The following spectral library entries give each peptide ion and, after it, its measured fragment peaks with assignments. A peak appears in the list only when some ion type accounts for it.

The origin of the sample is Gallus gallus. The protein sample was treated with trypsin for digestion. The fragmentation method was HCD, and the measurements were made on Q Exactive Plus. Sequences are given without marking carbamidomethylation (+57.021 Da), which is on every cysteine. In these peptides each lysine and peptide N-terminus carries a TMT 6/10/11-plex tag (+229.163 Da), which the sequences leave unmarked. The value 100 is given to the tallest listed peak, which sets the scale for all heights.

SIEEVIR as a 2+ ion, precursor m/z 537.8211
102.055|8 (Imm-E)
112.086|6 (Imm-R-NH3)
158.092|17 (y1-NH3)
175.118|99 (y1)
185.165|5 (internal-VI-CO)
213.159|3 (internal-VI)
230.170|42 (whole tag)
259.092|3 (internal-EE)
271.176|21 (y2-NH3)
288.202|5 (y2)
289.207|6 (a1)
317.201|16 (b1)
358.160|2 (internal-EEV)
370.245|4 (y3-NH3)
372.176|4 (internal-IEE)
387.270|24 (y3)
402.290|6 (a2)
430.284|13 (b2)
516.313|21 (y4)
528.816|9 (parent-H2O(2+))
531.333|5 (a3)
559.328|32 (b3)
645.353|10 (y5)
660.378|14 (a4)
688.369|100 (b4)
758.440|11 (y6)
759.442|17 (a5)
787.437|64 (b5)
Confidence: very strong

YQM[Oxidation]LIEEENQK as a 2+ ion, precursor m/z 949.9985
102.056|2 (Imm-E)
230.170|29 (whole tag)
365.237|6 (a1)
376.275|5 (y1)
393.232|11 (b1)
493.296|6 (a2)
504.329|3 (y2)
521.294|10 (b2)
604.326|4 (b3-CH4SO)
618.375|5 (y3)
717.411|7 (b4-CH4SO)
747.417|4 (y4)
830.494|4 (b5-CH4SO)
876.451|6 (y5)
917.999|100 (parent-CH4SO(2+))
941.003|3 (parent-H2O(2+))
941.485|3 (parent-NH3(2+))
1005.496|7 (y6)
1088.575|3 (b7-CH4SO)
1118.589|4 (y7)
1314.699|7 (y9-CH4SO)
1442.758|4 (y10-CH4SO)
Confidence: very strong

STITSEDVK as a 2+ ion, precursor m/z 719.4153
230.170|100 (whole tag)
317.203|6 (b1)
376.276|35 (y1)
418.251|11 (b2)
475.344|21 (y2)
531.334|5 (b3)
590.371|4 (y3)
806.445|5 (y5)
848.452|4 (b6)
907.488|8 (y6)
963.484|17 (b7)
1020.581|4 (y7)
1062.545|5 (b8)
Confidence: very strong